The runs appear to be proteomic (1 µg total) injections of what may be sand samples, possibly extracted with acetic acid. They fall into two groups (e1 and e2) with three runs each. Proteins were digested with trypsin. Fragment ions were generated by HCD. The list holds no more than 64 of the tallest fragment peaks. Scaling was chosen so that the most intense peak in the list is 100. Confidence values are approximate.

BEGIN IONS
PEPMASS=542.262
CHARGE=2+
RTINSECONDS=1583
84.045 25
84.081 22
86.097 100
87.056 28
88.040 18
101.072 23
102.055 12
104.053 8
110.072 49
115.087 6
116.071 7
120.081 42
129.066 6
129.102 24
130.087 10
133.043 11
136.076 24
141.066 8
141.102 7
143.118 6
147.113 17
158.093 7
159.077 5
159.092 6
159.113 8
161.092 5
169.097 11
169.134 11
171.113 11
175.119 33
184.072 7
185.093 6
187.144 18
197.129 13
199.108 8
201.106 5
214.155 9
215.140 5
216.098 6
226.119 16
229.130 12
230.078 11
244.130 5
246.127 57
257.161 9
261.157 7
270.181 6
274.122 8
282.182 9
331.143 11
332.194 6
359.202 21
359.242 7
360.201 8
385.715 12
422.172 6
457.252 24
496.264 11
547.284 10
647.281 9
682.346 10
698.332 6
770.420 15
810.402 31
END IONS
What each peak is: 175.119: y1+ +R | 359.202: y3+ +PS | 496.264: y4+ +H | 682.346: y5+ +W | 810.402: y7+ +GA | 274.122: b2+ +C[+57.0215]I | 331.143: b3+ +G | 158.093: y1-NH3+ | 133.043: a1+ | 246.127: a2+ | 86.097: imm L/I | 110.072: imm H | 159.092: imm W
Best match: C[+57.0215]IGAWHPSR, probability 99%
Mods: carbamidomethylation on C1
Formula: C47H70N16O12S
Calculated mass: 1082.5080 Da
Explained intensity: 37%
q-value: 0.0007
Observed mass: 1082.509 Da
Specificity: one end was not made by the enzyme